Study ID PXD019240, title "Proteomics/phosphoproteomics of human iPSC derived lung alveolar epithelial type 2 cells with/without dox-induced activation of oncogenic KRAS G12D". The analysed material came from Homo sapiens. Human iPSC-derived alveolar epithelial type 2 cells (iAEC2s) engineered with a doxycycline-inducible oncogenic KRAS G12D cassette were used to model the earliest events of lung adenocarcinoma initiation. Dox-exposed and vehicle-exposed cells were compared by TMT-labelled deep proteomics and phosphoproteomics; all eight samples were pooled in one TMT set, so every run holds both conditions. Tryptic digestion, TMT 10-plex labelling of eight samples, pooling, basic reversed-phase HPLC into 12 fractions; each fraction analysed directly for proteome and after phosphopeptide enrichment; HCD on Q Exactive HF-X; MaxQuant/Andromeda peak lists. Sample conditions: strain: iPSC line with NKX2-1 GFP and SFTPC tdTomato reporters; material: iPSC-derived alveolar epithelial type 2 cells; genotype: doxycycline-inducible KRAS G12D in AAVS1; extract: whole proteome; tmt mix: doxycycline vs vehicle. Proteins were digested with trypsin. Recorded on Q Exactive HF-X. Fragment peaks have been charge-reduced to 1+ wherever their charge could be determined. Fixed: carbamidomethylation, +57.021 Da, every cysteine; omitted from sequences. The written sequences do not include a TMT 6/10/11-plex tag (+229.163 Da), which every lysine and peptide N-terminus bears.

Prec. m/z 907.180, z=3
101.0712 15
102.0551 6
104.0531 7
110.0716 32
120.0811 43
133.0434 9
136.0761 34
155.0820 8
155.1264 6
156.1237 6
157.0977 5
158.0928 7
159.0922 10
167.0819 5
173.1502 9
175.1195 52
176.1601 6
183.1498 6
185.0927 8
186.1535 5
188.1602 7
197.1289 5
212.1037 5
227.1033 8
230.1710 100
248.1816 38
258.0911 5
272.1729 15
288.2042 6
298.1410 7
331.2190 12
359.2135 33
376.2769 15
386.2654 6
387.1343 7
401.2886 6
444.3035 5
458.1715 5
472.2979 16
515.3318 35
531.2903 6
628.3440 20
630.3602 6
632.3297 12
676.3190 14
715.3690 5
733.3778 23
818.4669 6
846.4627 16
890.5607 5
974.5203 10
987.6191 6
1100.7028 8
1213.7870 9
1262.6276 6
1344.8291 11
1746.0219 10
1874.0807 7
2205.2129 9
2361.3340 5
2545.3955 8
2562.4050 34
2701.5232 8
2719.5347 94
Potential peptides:
1. EICTIQSSGGIMLLKDQVLR (secure)
Mods: only the fixed ones
Elemental formula: C112[13C]8H209N29[15N]2O35S2
Calculated mass: 2718.5178 Da
Share of listed intensity explained: 57%
Protein match: Exosome complex component RRP45 (EXOSC9, Q06265)
Location: 230-249
Ion assignments: immonium Q = 101.0712; immonium E = 102.0551; immonium M = 104.0531; immonium C(cam) = 133.0434; y1-NH3 = 158.0928; y1 = 175.1195; whole tag = 230.1710; y2 = 288.2042; a1 = 331.2190; b1 = 359.2135; a2 = 444.3035; b2 = 472.2979; y4 = 515.3318; y5 = 630.3602; b3 = 632.3297; b4-H2O = 715.3690; b4 = 733.3778; a5 = 818.4669; b5 = 846.4627; b6 = 974.5203; y6 = 987.6191; y7 = 1100.7028; y8 = 1213.7870; b10 = 1262.6276; y9 = 1344.8291; y14 = 1746.0219; y15 = 1874.0807; b16 = 2205.2129; y19 = 2361.3340; precursor = 2719.5347